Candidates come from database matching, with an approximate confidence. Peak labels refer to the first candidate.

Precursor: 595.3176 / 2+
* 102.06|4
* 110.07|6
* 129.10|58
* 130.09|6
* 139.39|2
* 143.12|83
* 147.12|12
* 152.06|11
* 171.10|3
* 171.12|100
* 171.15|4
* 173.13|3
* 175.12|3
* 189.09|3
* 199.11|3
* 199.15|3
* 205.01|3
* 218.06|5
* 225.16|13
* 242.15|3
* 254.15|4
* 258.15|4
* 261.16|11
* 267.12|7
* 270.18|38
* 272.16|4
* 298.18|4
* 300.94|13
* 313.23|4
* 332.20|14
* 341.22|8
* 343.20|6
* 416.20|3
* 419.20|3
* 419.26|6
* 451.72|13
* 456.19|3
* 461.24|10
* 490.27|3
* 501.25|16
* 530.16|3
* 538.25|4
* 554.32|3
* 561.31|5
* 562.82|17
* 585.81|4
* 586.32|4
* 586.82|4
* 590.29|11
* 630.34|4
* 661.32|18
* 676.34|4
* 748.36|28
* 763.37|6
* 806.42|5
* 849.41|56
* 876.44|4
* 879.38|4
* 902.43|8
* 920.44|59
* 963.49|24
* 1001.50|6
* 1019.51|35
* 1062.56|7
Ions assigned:
mz,ion
147.12,y1 +K
261.16,y2 +N
332.20,y3 +A
461.24,y4 +E
590.29,y5 +E
661.32,y6 +A
748.36,y7 +S
849.41,y8 +T
920.44,y9 +A
1019.51,y10 +V
171.12,b2 +AV
270.18,b3 +V
341.22,b4 +A
129.10,y1-H2O
130.09,y1-NH3
416.20,y8-H2O²⁺
902.43,y9-H2O
451.72,y9-H2O²⁺
1001.50,y10-H2O
501.25,y10-H2O²⁺
143.12,a2
313.23,a4
171.15,int(VV-CO)
189.09,int(TS)
199.15,int(VV)
254.15,int(VAT-H2O)
272.16,int(VAT)
102.06,immonium E
Assignment: AVVATSAEEANK 0.99
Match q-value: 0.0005
Protein: Pyruvate kinase (pyk, A0A2R8A0K1)
Residues: 491-502
Species: Carnobacterium divergens

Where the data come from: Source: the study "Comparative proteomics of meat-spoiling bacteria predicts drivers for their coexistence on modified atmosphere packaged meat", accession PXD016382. Recorded for this sample: material: bacterial cells; medium: meat simulation medium; time: exponential growth phase. Peptides were produced with trypsin as the protease. The instrument was Q Exactive HF-X, and the fragmentation method was HCD.